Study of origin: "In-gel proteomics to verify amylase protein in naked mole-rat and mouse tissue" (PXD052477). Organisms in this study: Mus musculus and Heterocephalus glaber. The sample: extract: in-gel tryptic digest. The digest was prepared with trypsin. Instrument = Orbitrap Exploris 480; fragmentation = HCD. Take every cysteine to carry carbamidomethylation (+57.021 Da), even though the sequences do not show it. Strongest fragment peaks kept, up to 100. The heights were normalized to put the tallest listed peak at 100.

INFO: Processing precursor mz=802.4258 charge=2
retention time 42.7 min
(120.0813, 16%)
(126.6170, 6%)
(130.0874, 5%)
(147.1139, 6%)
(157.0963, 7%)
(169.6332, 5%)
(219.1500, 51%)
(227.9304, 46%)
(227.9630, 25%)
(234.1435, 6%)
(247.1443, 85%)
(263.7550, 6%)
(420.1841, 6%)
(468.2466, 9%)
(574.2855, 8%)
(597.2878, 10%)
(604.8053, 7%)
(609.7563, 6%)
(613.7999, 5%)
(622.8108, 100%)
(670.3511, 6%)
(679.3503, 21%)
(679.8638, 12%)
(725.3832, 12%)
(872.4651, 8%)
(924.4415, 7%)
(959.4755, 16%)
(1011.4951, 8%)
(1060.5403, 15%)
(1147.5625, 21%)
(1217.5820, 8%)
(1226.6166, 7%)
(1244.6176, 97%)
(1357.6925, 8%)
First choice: VFLPSTSFKEFSSK
Conf.: firm, 99%
Lower-ranked matches: none in contention
Modifications: none; Calculated monoisotopic mass: 1602.8294 Da; Precursor mass error: +4.8 ppm; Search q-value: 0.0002
Annotated peaks: y1 (147.1139) | y2 (234.1435) | y4 (468.2466) | y5 (597.2878) | y6 (725.3832) | y8 (959.4755) | y9 (1060.5403) | y10 (1147.5625) | y10++ (574.2855) | y11 (1244.6176) | y11++ (622.8108) | y12 (1357.6925) | y12++ (679.3503) | b2 (247.1443) | y1-NH3 (130.0874) | y11-H2O (1226.6166) | y11-H2O++ (613.7999) | y12-H2O++ (670.3511) | a2 (219.1500) | Imm-F (120.0813)